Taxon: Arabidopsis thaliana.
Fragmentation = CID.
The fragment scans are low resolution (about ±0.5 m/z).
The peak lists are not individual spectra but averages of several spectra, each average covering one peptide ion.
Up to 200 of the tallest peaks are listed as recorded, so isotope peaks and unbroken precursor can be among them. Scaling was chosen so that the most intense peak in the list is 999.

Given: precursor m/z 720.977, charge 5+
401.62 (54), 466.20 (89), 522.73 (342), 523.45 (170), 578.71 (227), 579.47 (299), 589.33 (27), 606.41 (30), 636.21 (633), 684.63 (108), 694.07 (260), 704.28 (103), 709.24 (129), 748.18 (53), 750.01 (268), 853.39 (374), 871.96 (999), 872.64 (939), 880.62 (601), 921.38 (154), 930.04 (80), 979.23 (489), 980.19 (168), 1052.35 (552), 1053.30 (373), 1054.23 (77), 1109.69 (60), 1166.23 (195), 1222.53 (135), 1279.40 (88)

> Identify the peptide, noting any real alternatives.
1. [iTRAQ8plex]-HNAETEAVDLLM[Oxidation]DVEDLDLLLEHVDK[iTRAQ8plex], 0.99

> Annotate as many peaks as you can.
401.62 y4++, 466.20 y5++, 522.73 y6++, 979.23 y14++, 872.64 y20+++, 578.71 b8++, 880.62 b13++, 930.04 b14++, 1166.23 b18++, 1222.53 b19++, 1279.40 b20++, 636.21 b9++ or y8++, 1052.35 b16++ or y15++

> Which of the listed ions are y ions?
y4, y5, y6, y14 and y20.

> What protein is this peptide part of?
26S proteasome non-ATPase regulatory subunit 2 homolog A (RPN1A, Q9SIV2), residues 193 to 218.

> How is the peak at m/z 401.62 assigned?
For m/z 401.62, the assignment is y4++: the last 4 residues (HVDK), charge 2+.